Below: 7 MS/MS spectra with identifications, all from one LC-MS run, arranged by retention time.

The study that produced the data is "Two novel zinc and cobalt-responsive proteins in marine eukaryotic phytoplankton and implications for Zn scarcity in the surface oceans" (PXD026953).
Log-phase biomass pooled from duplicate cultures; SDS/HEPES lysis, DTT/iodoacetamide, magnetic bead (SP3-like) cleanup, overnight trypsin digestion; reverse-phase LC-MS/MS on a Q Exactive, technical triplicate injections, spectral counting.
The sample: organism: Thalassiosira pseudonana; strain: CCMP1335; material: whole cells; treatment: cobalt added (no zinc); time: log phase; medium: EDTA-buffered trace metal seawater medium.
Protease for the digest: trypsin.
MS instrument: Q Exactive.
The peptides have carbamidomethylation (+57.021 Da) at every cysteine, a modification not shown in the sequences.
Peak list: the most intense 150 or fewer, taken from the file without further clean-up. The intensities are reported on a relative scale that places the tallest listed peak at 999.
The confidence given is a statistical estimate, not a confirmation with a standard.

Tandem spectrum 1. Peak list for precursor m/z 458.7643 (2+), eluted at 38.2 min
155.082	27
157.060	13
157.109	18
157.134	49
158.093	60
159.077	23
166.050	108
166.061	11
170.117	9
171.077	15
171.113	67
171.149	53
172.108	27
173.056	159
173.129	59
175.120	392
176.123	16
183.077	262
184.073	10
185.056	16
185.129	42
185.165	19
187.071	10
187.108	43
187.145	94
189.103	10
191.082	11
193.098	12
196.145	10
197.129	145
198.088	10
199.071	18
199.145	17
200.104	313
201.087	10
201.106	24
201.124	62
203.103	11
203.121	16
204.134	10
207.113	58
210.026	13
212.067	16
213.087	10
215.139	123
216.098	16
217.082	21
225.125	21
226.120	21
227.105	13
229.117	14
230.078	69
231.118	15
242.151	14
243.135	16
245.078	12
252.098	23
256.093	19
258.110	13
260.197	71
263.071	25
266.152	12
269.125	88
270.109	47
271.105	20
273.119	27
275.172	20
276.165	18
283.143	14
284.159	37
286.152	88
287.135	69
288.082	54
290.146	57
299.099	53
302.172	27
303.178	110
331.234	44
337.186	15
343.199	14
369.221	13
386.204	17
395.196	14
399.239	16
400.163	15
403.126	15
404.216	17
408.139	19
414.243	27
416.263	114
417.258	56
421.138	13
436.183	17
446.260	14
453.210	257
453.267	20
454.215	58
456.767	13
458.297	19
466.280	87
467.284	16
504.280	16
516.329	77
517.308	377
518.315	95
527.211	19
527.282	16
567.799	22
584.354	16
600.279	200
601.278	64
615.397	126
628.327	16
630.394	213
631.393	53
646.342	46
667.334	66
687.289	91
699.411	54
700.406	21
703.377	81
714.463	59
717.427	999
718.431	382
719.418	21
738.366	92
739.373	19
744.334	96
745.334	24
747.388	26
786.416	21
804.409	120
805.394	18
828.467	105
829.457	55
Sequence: AQSLTLQR
Reliability: almost certain
Chemical formula: C38H69N13O13
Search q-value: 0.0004
Observed mass: 915.514 Da
Residues the ladder does not order: A1-Q2
Ions assigned:
157.11 → y1-H2O
158.09 → y1-NH3
172.11 → a2
173.13 → internal SL-CO
175.12 → y1
176.12 → y1 13C
183.08 → b2-NH3
187.15 → internal LT-CO
197.13 → internal LT-H2O
198.09 → internal QS-H2O
200.10 → b2
201.11 → b2 13C
201.12 → internal SL
215.14 → internal LT
216.10 → internal QS
242.15 → internal LQ
269.13 → b3-H2O
270.11 → b3-NH3
284.16 → internal SLT-H2O
286.15 → y2-NH3
287.14 → b3
302.17 → internal SLT
303.18 → y2
343.20 → internal TLQ
399.24 → y3-NH3
414.24 → y7-H2O++
416.26 → y3
517.31 → y4
518.32 → y4 13C
630.39 → y5
631.39 → y5 13C
699.41 → y6-H2O
700.41 → y6-NH3
717.43 → y6
718.43 → y6 13C

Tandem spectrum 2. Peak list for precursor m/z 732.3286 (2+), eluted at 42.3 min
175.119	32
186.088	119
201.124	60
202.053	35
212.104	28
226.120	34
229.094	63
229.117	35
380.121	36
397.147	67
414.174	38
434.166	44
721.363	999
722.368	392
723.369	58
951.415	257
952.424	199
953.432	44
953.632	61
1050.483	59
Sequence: ANNNVDDPGAFSSR
Reliability: highly likely
Chemical formula: C59H90N20O24
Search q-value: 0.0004
Observed mass: 1462.643 Da
Residues the ladder does not order: A1-N2, P8-S13
Ions assigned:
175.12 → y1
186.09 → b2
226.12 → internal PGA
229.09 → internal NN
397.15 → b4-NH3
414.17 → b4
721.36 → y7
722.37 → y7 13C
723.37 → y7 13C2
951.42 → y9
952.42 → y9 13C
953.43 → y9 13C2
1050.48 → y10

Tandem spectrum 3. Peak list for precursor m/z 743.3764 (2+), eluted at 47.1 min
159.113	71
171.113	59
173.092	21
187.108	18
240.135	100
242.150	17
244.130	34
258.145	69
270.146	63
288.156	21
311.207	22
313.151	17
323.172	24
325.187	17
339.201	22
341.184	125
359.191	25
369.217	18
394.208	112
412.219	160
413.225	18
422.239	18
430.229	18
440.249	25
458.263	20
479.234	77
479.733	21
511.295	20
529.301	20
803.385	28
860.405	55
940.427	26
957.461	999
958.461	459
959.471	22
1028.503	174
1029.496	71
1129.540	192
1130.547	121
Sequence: AVSVTAPGGGPCTGVR
Reliability: highly likely
Chemical formula: C61H104N20O21S
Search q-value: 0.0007
Observed mass: 1484.738 Da
Residues the ladder does not order: A1-V2, G9-R16
Ions assigned:
159.11 → internal VS-CO
171.11 → b2
173.09 → internal TA
187.11 → internal VS
240.14 → b3-H2O
258.15 → b3
270.15 → internal TAP
288.16 → internal SVT
339.20 → b4-H2O
359.19 → internal SVTA
369.22 → internal VTAP
440.25 → b5-H2O
458.26 → b5
479.23 → y10++
479.73 → y10++ 13C
511.30 → b6-H2O
529.30 → b6
803.39 → y8
860.41 → y9
940.43 → y10-NH3
957.46 → y10
958.46 → y10 13C
959.47 → y10 13C2
1028.50 → y11
1129.54 → y12
1130.55 → y12 13C

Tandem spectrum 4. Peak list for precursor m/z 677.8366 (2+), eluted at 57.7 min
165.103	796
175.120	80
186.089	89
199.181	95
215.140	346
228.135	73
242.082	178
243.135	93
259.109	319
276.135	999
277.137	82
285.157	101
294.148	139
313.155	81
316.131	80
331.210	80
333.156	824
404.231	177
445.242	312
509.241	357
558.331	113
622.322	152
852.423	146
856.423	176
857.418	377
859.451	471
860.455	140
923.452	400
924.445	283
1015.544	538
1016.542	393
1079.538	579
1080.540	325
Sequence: FQGVATEIGSAM(ox)K
Reliability: almost certain
Chemical formula: C58H95N15O20S
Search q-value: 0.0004
Observed mass: 1353.659 Da
Residues the ladder does not order: F1-Q2, T6-E7, G9-A11, M12-K13
Ions assigned:
186.09 → internal QG
215.14 → internal EI-CO
228.14 → internal GVA
243.14 → internal EI
259.11 → b2-NH3
276.14 → b2
277.14 → b2 13C
285.16 → internal QGV
294.15 → y2
316.13 → b3-NH3
333.16 → b3
445.24 → y5-CH4SO
509.24 → y5
622.32 → y6
852.42 → y8
859.45 → y9-CH4SO
860.46 → y9-CH4SO 13C
923.45 → y9
1015.54 → y11-CH4SO
1016.54 → y11-CH4SO 13C
1079.54 → y11
1080.54 → y11 13C

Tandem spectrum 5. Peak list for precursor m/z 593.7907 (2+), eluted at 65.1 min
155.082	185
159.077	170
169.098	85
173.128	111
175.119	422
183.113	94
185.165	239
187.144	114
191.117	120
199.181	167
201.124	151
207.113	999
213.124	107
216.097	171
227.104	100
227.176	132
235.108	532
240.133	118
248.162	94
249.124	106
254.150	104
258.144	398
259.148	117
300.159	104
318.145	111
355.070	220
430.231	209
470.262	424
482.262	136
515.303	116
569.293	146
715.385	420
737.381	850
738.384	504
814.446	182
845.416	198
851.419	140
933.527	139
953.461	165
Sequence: SFTNPASSFTK
Reliability: almost certain
Chemical formula: C53H79N13O18
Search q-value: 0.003
Observed mass: 1185.567 Da
Residues the ladder does not order: S1-F2, P5-A6, S8-F9, T10-K11
Ions assigned:
207.11 → a2
235.11 → b2
248.16 → y2
318.15 → b3-H2O
482.26 → y4
569.29 → y5
737.38 → y7
738.38 → y7 13C
851.42 → y8

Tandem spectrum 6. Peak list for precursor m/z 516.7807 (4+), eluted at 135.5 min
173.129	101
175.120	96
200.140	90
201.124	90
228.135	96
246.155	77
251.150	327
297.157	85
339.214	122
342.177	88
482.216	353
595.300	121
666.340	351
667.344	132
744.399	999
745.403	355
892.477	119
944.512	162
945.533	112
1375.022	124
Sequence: HLACLALNNLSIPTENKR
Reliability: highly likely
Chemical formula: C88H150N28O27S
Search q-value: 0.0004
Observed mass: 2063.094 Da
Residues the ladder does not order: H1-L2, A3-C4, L7-L10, S11-I12, P13-K17
Ions assigned:
173.13 → internal LS-CO
175.12 → y1
200.14 → internal LN-CO
201.12 → internal LS
228.14 → internal LN
251.15 → b2
342.18 → internal LNN
482.22 → b4
595.30 → b5
666.34 → b6
667.34 → b6 13C
744.40 → y6
745.40 → y6 13C
944.51 → y8

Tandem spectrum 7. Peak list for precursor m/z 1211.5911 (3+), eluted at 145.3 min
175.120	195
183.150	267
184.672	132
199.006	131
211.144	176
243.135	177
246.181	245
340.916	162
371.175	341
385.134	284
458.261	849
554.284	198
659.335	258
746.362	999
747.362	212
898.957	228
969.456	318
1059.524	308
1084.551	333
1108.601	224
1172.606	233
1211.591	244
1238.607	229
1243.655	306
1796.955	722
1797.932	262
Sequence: ELLSTYDFPGDDIPICPGSALQAIEALSSNPDVK
Reliability: highly likely
Chemical formula: C160H250N38O56S
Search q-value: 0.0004
Observed mass: 3631.751 Da
Residues the ladder does not order: E1-L2, L3-F8, P9-C16, P17-Q22, E25-L27, S29-N30, P31-D32, V33-K34
Ions assigned:
183.15 → internal IP-CO
211.14 → internal IP
243.14 → b2
246.18 → y2
371.18 → internal PIC
385.13 → internal PGDD
458.26 → y4
554.28 → y5-H2O
659.34 → y6
746.36 → y7
747.36 → y7 13C
898.96 → y18++
969.46 → b8
1059.52 → y10
1172.61 → y11
1211.59 → prec+++
1243.66 → y12
1796.96 → y18